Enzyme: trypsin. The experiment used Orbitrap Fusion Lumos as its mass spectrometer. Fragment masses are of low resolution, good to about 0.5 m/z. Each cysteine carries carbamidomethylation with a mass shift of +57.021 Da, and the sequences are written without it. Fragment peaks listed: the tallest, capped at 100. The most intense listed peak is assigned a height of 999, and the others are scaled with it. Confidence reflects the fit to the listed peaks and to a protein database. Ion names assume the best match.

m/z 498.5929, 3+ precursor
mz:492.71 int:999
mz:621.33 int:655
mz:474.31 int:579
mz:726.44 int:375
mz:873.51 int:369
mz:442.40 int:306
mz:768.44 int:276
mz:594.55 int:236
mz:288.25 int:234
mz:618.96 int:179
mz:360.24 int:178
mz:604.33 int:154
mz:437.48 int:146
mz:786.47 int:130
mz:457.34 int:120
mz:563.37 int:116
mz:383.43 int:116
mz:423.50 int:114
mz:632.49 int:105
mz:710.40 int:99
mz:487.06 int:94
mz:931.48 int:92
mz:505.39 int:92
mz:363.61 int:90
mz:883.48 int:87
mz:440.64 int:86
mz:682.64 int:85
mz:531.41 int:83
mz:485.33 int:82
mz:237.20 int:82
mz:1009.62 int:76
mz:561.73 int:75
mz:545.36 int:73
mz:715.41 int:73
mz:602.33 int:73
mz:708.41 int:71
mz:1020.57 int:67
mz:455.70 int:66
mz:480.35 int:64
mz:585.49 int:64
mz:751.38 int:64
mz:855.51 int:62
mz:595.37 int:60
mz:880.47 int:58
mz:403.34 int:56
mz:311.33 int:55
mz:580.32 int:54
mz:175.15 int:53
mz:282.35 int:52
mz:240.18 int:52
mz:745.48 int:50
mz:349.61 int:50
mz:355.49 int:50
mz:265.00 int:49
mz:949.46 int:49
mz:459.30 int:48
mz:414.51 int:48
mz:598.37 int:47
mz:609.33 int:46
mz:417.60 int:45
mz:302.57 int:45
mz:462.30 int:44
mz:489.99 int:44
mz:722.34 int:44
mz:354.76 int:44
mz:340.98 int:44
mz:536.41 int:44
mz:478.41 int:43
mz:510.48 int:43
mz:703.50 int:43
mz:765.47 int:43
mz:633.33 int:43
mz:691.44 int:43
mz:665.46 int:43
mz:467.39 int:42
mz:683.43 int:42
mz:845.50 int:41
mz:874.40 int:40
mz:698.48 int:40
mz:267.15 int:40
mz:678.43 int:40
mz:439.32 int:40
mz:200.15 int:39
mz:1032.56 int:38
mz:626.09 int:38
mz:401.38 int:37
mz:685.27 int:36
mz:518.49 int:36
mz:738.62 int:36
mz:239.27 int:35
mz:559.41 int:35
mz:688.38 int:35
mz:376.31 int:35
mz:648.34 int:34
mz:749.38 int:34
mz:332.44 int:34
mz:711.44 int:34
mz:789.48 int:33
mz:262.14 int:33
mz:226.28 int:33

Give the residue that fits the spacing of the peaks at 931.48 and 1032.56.
Peak-to-peak difference 101.08; matches threonine (T), residue mass 101.05.

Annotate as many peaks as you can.
175.15 y1 +R, 360.24 y3 +GQ, 474.31 y4 +N, 621.33 y5 +F, 768.44 y6 +F, 931.48 y7 +Y, 1032.56 y8 +T, 226.28 b2 +KP, 462.30 b4 +HV, 563.37 b5 +T, 726.44 b6 +Y, 363.61 b6²⁺, 873.51 b7 +F, 437.48 b7²⁺, 1020.57 b8 +F, 440.64 b11³⁺ +NGQ, 604.33 y5-NH3, 545.36 b5-H2O, 457.34 y4-NH3 or y7-H2O²⁺, 492.71 parent-H2O³⁺, 874.40 b7 isotope

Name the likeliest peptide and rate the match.
KPHVTYFFNGQR
ID confidence: 99%